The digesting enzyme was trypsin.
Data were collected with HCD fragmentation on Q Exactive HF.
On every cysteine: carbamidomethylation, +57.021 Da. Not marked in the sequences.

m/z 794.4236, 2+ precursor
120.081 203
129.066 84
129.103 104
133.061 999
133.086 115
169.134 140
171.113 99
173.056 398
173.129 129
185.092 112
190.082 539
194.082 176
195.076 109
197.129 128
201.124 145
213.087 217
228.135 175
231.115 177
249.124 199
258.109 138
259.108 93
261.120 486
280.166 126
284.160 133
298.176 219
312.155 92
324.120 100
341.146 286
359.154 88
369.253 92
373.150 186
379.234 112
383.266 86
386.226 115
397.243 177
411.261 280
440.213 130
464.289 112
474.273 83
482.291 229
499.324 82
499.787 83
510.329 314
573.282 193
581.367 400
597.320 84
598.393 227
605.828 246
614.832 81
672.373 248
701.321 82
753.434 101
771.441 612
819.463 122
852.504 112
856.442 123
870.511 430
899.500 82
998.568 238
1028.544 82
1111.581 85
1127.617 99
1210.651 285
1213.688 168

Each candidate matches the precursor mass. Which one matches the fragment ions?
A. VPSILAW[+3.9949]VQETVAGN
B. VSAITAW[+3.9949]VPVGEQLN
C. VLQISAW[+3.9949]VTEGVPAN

A - VPSILAW[+3.9949]VQETVAGN. Matches (b and y ions) = 12 for A, 1 for B and 1 for C.

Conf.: good
Fragment annotation: y1 133.06 | b7 771.44 | y2 190.08 | y3 261.12 | b8 870.51 | b6 581.37 | y2-NH3 173.06 | b5 510.33 | int(QET-H2O) 341.15 | b11-H2O 1210.65 | int(PSIL) 411.26 | int(PSILAW[+3.9949]) 672.37 | b9 998.57 | int(PSI) 298.18 | b4 397.24 | int(VQ) 228.14 | int(SI) 201.12 | a2 169.13 | int(QE) 258.11 | b3 284.16 | int(SI-CO) 173.13 | b2 197.13 | int(PSI-H2O) 280.17 | b4-H2O 379.23 | int(PS) 185.09 | b8-H2O 852.50 | b7-H2O 753.43 | int(VA) 171.11 | b10 1127.62 | a4 369.25 | int(QET) 359.15 | int(AG) 129.07 | int(LAW[+3.9949]V) 474.27